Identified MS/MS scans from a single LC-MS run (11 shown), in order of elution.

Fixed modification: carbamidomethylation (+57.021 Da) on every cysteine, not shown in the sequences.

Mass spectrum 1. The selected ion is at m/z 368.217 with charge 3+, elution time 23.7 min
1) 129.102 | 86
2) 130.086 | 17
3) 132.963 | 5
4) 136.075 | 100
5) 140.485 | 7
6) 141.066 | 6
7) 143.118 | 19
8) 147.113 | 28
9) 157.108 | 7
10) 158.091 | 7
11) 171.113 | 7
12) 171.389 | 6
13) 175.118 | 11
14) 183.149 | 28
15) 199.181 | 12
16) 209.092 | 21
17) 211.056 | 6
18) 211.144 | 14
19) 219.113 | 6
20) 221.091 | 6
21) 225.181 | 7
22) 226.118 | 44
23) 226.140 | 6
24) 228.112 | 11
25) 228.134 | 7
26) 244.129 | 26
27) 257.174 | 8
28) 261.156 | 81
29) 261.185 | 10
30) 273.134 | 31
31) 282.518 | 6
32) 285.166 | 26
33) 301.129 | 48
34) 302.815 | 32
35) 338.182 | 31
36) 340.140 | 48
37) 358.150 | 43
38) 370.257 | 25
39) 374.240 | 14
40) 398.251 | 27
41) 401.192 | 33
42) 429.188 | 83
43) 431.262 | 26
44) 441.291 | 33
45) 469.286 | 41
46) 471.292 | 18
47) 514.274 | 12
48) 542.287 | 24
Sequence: RQLAYPINK
Confidence in the match: near certain, 99%
Runners-up: none in contention
Monoisotopic mass: 1101.6295 Da
Cleavages seen: 7 of 8
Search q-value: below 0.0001
Protein's organism: Proteus mirabilis
Observed mass: 1101.629 Da
Labelled peaks: 147.113 y1; 261.156 y2; 374.240 y3; 471.292 y4; 285.166 b2; 398.251 b3; 469.286 b4; 129.102 y1-H2O; 130.086 y1-NH3; 244.129 y2-NH3; 226.140 b4-H2O++; 257.174 a2; 370.257 a3; 441.291 a4; 136.075 imm(Y)

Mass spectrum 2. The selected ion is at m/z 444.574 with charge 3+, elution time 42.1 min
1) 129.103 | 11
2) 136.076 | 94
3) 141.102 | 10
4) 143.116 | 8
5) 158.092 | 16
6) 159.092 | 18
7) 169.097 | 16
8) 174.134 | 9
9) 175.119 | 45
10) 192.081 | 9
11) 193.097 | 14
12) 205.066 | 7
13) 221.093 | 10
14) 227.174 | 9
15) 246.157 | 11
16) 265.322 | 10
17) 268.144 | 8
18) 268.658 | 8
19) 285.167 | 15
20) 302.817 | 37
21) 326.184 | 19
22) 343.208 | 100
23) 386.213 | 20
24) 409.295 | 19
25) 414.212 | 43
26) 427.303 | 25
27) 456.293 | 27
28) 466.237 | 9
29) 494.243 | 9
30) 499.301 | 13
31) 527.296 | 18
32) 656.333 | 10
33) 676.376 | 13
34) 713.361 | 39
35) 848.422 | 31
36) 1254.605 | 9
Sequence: RQELEGYLPAR
Confidence in the match: near certain, 99%
Runners-up: none in contention
Monoisotopic mass: 1330.6993 Da
Cleavages seen: 9 of 10
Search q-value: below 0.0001
Protein's organism: Proteus mirabilis
Observed mass: 1330.700 Da
Labelled peaks: 175.119 y1; 246.157 y2; 343.208 y3; 456.293 y4; 676.376 y6; 285.167 b2; 414.212 b3; 527.296 b4; 656.333 b5; 713.361 b6; 158.092 y1-NH3; 326.184 y3-NH3; 268.144 b2-NH3; 386.213 a3; 499.301 a4; 141.102 PA-CO internal; 169.097 PA internal; 193.097 GY-CO internal; 221.093 GY internal; 136.076 imm(Y)

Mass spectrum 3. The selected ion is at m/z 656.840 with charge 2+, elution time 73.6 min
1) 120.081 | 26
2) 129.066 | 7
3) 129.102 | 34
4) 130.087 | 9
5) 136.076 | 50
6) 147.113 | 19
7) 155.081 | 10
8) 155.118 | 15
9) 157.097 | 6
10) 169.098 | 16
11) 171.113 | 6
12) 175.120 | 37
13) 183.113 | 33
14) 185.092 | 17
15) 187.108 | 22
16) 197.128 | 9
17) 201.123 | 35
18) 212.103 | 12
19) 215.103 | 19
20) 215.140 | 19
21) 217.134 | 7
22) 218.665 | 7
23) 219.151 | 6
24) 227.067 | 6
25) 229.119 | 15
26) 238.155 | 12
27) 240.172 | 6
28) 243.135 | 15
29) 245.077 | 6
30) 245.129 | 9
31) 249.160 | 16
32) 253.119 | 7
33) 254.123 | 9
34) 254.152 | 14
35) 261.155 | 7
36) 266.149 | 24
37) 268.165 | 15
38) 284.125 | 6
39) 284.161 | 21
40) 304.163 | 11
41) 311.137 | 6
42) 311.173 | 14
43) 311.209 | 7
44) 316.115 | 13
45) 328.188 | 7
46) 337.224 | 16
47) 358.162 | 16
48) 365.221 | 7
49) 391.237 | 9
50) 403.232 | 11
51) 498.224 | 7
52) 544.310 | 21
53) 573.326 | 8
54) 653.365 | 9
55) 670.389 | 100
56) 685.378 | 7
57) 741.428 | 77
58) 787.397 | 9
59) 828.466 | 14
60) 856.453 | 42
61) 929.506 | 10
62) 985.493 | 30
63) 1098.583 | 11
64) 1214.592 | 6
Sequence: VDIEDAPGIVER
Confidence in the match: near certain, 99%
Runners-up: none in contention
Monoisotopic mass: 1311.6670 Da
Cleavages seen: 8 of 11
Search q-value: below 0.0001
Protein's organism: Proteus mirabilis
Observed mass: 1311.665 Da
Labelled peaks: 175.120 y1; 304.163 y2; 403.232 y3; 670.389 y6; 741.428 y7; 856.453 y8; 985.493 y9; 1098.583 y10; 215.103 b2; 328.188 b3; 653.365 y6-NH3; 187.108 a2; 268.165 PGI internal; 284.125 DAP internal; 316.115 EDA internal; 358.162 DIE internal

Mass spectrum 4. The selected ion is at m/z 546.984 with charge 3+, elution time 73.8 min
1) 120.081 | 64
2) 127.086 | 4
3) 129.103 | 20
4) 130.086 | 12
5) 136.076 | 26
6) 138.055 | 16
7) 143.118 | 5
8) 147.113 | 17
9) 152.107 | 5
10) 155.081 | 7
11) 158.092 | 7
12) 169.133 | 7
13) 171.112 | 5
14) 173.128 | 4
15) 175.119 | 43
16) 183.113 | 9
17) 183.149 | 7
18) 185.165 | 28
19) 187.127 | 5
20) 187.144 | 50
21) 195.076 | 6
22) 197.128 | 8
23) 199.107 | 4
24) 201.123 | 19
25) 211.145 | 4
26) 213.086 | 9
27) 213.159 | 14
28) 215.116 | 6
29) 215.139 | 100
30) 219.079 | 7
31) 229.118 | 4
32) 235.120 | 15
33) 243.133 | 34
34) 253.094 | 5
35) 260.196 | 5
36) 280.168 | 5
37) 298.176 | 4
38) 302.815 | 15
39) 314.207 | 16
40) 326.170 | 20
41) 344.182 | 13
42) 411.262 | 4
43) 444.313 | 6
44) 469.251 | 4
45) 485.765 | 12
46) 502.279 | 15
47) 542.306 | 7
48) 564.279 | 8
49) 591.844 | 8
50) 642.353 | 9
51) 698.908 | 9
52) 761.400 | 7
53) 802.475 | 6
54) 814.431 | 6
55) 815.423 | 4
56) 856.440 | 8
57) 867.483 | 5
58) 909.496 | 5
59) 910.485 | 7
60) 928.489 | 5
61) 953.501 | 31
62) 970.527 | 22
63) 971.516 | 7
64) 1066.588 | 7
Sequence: LETIVIPTNRPMVR
Confidence in the match: near certain, 99%
Runners-up: none in contention
Monoisotopic mass: 1637.9287 Da
Cleavages seen: 7 of 13
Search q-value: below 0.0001
Protein's organism: Proteus mirabilis
Observed mass: 1637.930 Da
Labelled peaks: 175.119 y1; 502.279 y4; 970.527 y8; 485.765 y8++; 542.306 y9++; 591.844 y10++; 698.908 y12++; 243.133 b2; 344.182 b3; 158.092 y1-NH3; 856.440 y7-NH3; 953.501 y8-NH3; 1066.588 y9-NH3; 326.170 b3-H2O; 215.139 a2; 314.207 TIV internal; 411.262 VIPT internal; 469.251 PTNR internal

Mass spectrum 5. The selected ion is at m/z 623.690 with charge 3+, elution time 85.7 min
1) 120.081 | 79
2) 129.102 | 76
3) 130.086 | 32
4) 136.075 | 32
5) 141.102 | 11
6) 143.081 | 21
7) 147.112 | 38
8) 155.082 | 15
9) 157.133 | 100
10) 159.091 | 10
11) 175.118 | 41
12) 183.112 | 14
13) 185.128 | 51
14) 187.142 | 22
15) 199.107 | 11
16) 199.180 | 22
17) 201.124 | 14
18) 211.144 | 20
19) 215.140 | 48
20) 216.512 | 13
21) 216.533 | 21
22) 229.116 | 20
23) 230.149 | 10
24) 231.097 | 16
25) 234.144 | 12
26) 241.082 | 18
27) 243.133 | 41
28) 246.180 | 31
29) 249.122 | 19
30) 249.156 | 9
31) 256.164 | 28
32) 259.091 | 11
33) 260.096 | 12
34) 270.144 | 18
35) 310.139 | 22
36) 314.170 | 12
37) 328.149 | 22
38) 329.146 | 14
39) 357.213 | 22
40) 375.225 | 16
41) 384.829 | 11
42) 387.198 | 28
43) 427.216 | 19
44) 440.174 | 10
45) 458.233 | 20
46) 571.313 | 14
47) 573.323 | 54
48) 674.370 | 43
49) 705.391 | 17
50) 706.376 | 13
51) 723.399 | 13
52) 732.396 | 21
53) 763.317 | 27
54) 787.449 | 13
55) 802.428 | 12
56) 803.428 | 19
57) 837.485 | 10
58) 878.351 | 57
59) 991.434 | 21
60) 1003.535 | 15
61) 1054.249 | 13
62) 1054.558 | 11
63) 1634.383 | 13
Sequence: ELTKPATLEVITPTEVK
Confidence in the match: very likely, 90%
Runners-up: none in contention
Monoisotopic mass: 1868.0506 Da
Cleavages seen: 7 of 16
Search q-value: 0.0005
Protein's organism: Proteus mirabilis
Observed mass: 1868.048 Da
Labelled peaks: 147.112 y1; 246.180 y2; 375.225 y3; 573.323 y5; 674.370 y6; 787.449 y7; 243.133 b2; 129.102 y1-H2O; 130.086 y1-NH3; 357.213 y3-H2O; 723.399 b7-H2O; 215.140 a2; 270.144 PAT internal; 310.139 PTE-H2O internal; 328.149 PTE internal; 427.216 PTEV internal

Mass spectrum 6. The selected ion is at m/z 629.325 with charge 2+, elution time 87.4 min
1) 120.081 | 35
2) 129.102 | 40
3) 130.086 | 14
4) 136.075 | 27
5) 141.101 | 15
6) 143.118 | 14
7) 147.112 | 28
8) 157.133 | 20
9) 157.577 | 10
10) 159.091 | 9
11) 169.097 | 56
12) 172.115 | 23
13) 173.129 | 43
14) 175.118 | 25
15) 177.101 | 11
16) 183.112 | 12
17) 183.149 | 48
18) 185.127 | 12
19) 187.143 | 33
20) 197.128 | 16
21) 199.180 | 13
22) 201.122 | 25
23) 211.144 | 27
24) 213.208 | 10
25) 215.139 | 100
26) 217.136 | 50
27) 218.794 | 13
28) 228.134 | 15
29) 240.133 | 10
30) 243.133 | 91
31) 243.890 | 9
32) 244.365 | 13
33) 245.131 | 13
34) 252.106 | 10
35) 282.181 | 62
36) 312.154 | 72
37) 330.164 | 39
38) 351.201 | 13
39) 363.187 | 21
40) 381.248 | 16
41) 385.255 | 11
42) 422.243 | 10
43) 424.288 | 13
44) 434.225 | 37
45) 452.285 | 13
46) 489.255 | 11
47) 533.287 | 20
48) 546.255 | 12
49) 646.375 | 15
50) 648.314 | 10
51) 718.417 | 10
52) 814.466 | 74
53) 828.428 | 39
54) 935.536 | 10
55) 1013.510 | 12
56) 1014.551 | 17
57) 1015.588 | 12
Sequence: MLNAPLEQWR
Confidence in the match: very likely, 90%
Runners-up: none in contention
Monoisotopic mass: 1256.6336 Da
Cleavages seen: 4 of 9
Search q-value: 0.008
Protein's organism: Proteus mirabilis
Observed mass: 1256.635 Da
Labelled peaks: 175.118 y1; 489.255 y3; 828.428 y6; 1013.510 y8; 245.131 b2; 217.136 a2; 159.091 imm(W)
Likely co-fragmented peptide: IESLPALVASEK, 2+, precursor 628.86. Ions: 147.112 y1; 243.133 b2; 330.164 b3; 363.187 y3; 434.225 y4; 533.287 y5; 646.375 y6; 814.466 y8

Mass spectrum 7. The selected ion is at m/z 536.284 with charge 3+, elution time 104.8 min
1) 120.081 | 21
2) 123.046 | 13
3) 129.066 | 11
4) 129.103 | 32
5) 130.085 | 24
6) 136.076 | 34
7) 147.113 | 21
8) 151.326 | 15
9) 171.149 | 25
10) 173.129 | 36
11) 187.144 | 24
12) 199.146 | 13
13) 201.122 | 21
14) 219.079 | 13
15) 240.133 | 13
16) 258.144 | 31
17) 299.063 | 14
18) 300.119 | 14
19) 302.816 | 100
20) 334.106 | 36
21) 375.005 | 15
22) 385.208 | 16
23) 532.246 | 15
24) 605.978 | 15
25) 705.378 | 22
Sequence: VVDAM[+15.9949]VASITESLQK
Confidence in the match: very likely, 90%
Runners-up: none in contention
Monoisotopic mass: 1605.8284 Da
Cleavages seen: 5 of 14
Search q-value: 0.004
Protein's organism: Proteus mirabilis
Observed mass: 1605.830 Da
Labelled peaks: 147.113 y1; 705.378 y6; 199.146 b2; 385.208 b4; 532.246 b5; 129.103 y1-H2O; 130.085 y1-NH3; 258.144 y2-NH3; 171.149 a2; 334.106 DAM[+15.9949] internal

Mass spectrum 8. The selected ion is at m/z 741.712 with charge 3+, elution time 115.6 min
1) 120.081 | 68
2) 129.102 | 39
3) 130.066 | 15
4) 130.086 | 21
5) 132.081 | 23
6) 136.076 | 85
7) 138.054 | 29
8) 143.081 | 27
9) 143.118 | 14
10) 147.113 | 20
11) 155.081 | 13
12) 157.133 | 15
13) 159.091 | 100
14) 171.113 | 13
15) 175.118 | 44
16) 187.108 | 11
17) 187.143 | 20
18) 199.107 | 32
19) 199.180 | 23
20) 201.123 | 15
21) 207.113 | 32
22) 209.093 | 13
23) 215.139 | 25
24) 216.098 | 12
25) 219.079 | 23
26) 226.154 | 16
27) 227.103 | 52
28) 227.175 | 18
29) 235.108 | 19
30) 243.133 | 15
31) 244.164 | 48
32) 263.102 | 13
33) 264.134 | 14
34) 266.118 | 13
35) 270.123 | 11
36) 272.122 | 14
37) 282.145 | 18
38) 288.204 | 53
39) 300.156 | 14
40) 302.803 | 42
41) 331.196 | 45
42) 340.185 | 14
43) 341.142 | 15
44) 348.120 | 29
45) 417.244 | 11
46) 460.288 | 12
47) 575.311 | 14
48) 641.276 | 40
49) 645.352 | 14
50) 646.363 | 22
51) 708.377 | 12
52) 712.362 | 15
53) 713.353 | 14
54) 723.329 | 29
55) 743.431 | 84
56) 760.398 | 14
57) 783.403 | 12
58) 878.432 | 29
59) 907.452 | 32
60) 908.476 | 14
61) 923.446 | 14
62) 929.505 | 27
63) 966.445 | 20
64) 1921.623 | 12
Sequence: FNQHNVPELSQWPTTLSPK
Confidence in the match: very likely, 90%
Runners-up: none in contention
Monoisotopic mass: 2222.1120 Da
Cleavages seen: 7 of 18
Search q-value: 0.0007
Protein's organism: Proteus mirabilis
Observed mass: 2222.114 Da
Labelled peaks: 147.113 y1; 244.164 y2; 331.196 y3; 743.431 y7; 929.505 y8; 641.276 b5; 966.445 b8; 129.102 y1-H2O; 130.086 y1-NH3; 226.154 y2-H2O; 783.403 y14-NH3++; 908.476 y16-H2O++; 723.329 b6-NH3; 282.145 PTT-H2O internal; 300.156 PTT internal; 340.185 PEL internal; 120.081 imm(F); 159.091 imm(W)

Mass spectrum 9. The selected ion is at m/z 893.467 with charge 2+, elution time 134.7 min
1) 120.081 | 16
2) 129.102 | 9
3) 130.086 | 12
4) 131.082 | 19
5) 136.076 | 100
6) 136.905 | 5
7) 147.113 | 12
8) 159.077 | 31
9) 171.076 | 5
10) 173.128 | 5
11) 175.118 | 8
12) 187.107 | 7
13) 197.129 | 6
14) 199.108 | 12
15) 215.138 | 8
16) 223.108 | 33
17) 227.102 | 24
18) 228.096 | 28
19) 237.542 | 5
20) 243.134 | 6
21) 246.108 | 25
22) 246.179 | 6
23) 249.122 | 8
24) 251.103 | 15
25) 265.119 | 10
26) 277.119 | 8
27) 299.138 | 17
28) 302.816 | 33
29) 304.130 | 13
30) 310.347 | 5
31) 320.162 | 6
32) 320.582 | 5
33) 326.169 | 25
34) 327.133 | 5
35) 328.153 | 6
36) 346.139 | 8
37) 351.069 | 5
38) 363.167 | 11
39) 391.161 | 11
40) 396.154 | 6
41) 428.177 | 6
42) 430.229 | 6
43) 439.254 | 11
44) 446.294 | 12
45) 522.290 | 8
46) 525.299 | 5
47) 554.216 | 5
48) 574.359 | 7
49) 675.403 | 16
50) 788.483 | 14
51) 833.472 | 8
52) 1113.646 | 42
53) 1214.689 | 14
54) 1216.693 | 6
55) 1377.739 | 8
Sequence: SASYYTPEVLTQSLVK
Confidence in the match: near certain, 99%
Runners-up: none in contention
Monoisotopic mass: 1784.9196 Da
Cleavages seen: 11 of 15
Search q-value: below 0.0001
Protein's organism: Proteus mirabilis
Observed mass: 1784.919 Da
Labelled peaks: 147.113 y1; 246.179 y2; 446.294 y4; 574.359 y5; 675.403 y6; 788.483 y7; 1113.646 y10; 1214.689 y11; 1377.739 y12; 159.077 b2; 246.108 b3; 129.102 y1-H2O; 130.086 y1-NH3; 228.096 b3-H2O; 391.161 b4-H2O; 554.216 b5-H2O; 131.082 a2; 197.129 LT-H2O internal; 199.108 TP internal; 215.138 LT internal; 223.108 SY-CO internal; 227.102 PE internal; 251.103 SY internal; 265.119 YT internal; 299.138 YY-CO internal; 326.169 PEV internal; 327.133 YY internal; 428.177 YYT internal; 430.229 LTQS internal; 439.254 PEVL internal; 136.076 imm(Y)

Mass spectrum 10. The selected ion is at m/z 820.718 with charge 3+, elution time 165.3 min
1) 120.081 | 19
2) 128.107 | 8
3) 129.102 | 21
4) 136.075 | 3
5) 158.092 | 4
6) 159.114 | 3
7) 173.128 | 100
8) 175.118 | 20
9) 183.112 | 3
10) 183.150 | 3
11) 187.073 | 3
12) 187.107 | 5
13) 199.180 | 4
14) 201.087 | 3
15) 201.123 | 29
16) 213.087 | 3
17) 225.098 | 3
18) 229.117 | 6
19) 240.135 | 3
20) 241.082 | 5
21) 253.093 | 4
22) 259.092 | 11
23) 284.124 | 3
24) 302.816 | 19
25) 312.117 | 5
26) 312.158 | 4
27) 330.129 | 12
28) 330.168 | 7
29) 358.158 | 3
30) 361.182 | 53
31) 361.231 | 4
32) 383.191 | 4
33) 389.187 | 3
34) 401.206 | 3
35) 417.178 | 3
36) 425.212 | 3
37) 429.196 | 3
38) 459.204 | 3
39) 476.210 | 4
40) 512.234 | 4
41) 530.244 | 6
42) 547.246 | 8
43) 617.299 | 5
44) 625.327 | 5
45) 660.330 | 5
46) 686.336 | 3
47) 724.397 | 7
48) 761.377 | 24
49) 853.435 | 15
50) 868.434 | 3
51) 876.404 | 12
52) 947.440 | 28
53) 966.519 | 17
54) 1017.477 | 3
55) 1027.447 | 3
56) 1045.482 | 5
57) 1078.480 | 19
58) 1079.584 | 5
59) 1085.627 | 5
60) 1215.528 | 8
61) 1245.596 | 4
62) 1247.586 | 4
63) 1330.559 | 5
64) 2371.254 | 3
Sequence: TVEEAVKEMLDHMADTLADGER
Confidence in the match: near certain, 99%
Runners-up: none in contention
Monoisotopic mass: 2459.1308 Da
Cleavages seen: 15 of 21
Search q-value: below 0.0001
Protein's organism: Proteus mirabilis
Observed mass: 2459.132 Da
Labelled peaks: 175.118 y1; 361.182 y3; 476.210 y4; 547.246 y5; 660.330 y6; 761.377 y7; 876.404 y8; 947.440 y9; 1078.480 y10; 1215.528 y11; 1330.559 y12; 201.123 b2; 330.168 b3; 459.204 b4; 530.244 b5; 1245.596 b11; 158.092 y1-NH3; 183.112 b2-H2O; 312.158 b3-H2O; 512.234 b5-H2O; 868.434 b8-H2O; 173.128 a2; 187.073 AD internal; 201.087 EA internal; 225.098 DH-CO internal; 229.117 VE internal; 241.082 EE-H2O internal; 253.093 DH internal; 259.092 EE internal; 312.117 EEA-H2O internal; 330.129 EEA internal; 358.158 VEE internal; 389.187 KEM internal; 429.196 VEEA internal

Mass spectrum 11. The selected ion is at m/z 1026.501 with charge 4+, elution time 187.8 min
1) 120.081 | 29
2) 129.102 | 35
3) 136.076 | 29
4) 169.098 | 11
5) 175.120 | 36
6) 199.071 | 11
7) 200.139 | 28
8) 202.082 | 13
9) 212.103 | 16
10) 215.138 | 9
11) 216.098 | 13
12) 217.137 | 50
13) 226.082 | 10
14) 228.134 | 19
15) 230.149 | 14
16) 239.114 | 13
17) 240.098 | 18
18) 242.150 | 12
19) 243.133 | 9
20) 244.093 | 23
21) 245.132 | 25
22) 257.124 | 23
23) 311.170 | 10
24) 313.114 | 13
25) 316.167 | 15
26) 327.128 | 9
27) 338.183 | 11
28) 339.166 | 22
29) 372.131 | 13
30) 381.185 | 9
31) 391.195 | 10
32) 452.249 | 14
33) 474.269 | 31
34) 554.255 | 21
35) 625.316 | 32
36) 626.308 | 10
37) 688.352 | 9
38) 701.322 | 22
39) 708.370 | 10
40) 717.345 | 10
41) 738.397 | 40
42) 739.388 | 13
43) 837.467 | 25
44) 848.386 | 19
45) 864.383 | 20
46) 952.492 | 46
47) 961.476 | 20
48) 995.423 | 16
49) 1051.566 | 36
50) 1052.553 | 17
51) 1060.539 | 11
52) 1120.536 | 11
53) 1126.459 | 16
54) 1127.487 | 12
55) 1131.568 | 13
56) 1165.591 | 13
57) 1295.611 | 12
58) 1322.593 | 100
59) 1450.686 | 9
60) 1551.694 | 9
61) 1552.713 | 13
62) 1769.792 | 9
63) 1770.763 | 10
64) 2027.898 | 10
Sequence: MLATAHIVDVNESNIQQVIEQSMTKPVMMYFYSER
Confidence in the match: near certain, 99%
Runners-up: none in contention
Monoisotopic mass: 4101.9672 Da
Cleavages seen: 18 of 34
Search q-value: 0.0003
Protein's organism: Proteus mirabilis
Observed mass: 4101.975 Da
Labelled peaks: 175.120 y1; 391.195 y3; 554.255 y4; 701.322 y5; 864.383 y6; 995.423 y7; 1126.459 y8; 1322.593 y10; 1450.686 y11; 1769.792 y14; 245.132 b2; 316.167 b3; 625.316 b6; 738.397 b7; 837.467 b8; 952.492 b9; 1051.566 b10; 1165.591 b11; 717.345 y11-NH3++; 1295.611 y21-H2O++; 217.137 a2; 200.139 NI-CO internal; 202.082 SN internal; 215.138 IE-CO internal; 216.098 QS internal; 226.082 NE-H2O internal; 228.134 NI internal; 230.149 TK internal; 242.150 IQ internal; 243.133 IE internal; 244.093 NE internal; 257.124 QQ internal; 120.081 imm(F); 136.076 imm(Y)

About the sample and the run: Organisms in this study: Candida albicans and Proteus mirabilis HI4320. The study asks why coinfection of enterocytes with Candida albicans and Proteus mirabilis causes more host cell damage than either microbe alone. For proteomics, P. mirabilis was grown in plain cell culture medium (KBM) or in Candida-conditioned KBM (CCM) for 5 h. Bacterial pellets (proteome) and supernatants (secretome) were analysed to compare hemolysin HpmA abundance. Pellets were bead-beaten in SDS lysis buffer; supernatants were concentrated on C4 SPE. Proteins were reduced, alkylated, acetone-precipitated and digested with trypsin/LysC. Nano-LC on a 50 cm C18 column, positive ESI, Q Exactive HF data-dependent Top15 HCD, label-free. The sample: strain: HI4320; medium: KBM cell culture medium; treatment: none (unconditioned medium); time: 5 h. The proteins were cleaved with trypsin. Data were collected on Q Exactive HF.